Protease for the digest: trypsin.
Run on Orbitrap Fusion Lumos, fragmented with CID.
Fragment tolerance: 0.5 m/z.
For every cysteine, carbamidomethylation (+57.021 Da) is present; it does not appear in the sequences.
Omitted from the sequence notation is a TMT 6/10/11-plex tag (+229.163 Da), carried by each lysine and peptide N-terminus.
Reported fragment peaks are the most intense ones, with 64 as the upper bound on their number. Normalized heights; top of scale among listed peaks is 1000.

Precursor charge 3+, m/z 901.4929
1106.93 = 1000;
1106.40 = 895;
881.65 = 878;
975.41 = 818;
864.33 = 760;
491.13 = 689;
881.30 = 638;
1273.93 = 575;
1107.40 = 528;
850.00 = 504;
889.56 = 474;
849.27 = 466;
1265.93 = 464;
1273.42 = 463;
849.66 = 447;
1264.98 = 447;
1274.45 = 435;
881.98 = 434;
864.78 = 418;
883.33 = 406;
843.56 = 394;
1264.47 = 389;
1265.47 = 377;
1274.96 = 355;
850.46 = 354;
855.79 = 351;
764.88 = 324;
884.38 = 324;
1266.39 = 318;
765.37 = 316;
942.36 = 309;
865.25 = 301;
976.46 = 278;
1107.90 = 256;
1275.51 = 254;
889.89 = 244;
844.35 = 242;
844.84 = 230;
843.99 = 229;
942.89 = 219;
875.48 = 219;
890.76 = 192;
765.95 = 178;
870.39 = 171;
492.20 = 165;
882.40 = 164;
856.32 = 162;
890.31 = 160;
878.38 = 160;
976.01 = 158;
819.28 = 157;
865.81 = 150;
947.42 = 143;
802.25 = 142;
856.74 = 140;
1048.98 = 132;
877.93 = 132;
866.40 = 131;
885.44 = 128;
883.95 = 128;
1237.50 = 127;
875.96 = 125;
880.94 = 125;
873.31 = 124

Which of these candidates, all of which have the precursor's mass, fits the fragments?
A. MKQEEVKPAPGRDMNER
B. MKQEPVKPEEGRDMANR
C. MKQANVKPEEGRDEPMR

MKQEPVKPEEGRDMANR, labeled B. Matched b and y ions by option: 5 for A, 11 for B and 1 for C.

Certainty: almost certain
Fragment assignments: 491.13 y4, 492.20 y4 M+1, 819.28 y7, 843.56 b16^3, 864.33 y13^2, 878.38 b9^2, 942.36 b10^2, 975.41 b4, 1048.98 b12^2, 1106.93 b13^2, 1264.98 b16^2